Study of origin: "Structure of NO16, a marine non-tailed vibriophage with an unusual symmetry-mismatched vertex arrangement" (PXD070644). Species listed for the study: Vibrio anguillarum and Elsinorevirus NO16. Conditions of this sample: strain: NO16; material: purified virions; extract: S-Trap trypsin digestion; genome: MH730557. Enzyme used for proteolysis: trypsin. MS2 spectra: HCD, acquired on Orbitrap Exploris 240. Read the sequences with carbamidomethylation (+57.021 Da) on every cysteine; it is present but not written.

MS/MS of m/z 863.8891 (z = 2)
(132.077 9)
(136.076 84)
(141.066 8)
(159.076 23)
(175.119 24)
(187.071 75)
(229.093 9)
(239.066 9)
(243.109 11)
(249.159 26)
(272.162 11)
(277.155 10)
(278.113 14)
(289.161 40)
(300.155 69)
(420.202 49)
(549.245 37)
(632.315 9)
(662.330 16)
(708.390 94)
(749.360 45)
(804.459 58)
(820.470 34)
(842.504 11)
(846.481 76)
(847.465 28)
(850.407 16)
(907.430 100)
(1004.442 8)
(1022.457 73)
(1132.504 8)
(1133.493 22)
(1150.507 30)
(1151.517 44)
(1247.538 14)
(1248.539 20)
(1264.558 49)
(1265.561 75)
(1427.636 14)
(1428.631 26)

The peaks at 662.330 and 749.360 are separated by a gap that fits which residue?
A residue mass of 87.032, that of serine (S), matches the observed gap of 87.030.

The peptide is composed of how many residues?
Its length is 16 residues.

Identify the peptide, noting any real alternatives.
* GELYNQDGTSLEMGGR: near certain

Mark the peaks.
imm Y = 136.08, a2 = 159.08, y1 = 175.12, b2 = 187.07, int. NQ = 243.11, int. LY-CO = 249.16, a3 = 272.16, int. LY = 277.16, int. YN = 278.11, y3 = 289.16, b3 = 300.16, y4 = 420.20, y5 = 549.25, y6 = 662.33, y7 = 749.36, y8 = 850.41, y9 = 907.43, y10-H2O = 1004.44, y10 = 1022.46, y11-H2O = 1132.50, y11-NH3 = 1133.49, y11 = 1150.51, y12-NH3 = 1247.54, y12-NH3 isotope = 1248.54, y12 = 1264.56, y12 isotope = 1265.56

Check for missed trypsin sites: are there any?
Missed sites: 0.